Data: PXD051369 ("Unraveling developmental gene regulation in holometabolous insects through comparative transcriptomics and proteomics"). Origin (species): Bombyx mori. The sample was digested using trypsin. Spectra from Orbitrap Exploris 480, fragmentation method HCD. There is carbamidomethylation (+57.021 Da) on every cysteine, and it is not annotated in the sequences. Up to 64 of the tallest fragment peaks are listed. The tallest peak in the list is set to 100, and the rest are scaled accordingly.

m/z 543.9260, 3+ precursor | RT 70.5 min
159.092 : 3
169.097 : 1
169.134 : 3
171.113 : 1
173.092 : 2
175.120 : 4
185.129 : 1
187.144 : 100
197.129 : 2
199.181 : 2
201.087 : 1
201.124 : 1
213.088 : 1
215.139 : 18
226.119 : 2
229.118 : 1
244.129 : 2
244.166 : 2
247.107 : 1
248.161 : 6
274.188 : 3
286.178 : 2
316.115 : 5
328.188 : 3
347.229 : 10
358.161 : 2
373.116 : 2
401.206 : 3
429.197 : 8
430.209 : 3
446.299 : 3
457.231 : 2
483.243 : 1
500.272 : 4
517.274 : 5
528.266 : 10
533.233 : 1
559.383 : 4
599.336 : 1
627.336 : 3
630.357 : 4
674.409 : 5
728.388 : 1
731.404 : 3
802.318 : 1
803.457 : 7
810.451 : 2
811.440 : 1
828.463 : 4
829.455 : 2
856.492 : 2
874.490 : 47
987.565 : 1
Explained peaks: 159.09 = immonium W; 175.12 = y1; 226.12 = b2-H2O; 244.13 = b2; 274.19 = y2; 430.21 = b3; 517.27 = y4; 630.36 = y5; 731.40 = y6; 802.32 = b6; 810.45 = y7-H2O; 811.44 = y7-NH3; 828.46 = y7
Assignment: DKWPDCPTLNEVR - good, 90%
Chemical formula: C70H108N20O23S
Theoretical neutral mass: 1628.7617 Da
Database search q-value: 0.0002
Protein: Cathepsin B (Q9BLI9)
Residues: 91-103
Neutral mass: 1628.756 Da
Stretches of unproven order: D1-K2, P4-C6, N10-E11
Probable second peptide in the scan: TIAEDLVVTK, charge 2, m/z 544.81; its peaks: 215.14 = b2; 248.16 = y2; 286.18 = b3; 347.23 = y3; 446.30 = y4; 559.38 = y5; 674.41 = y6; 803.46 = y7; 874.49 = y8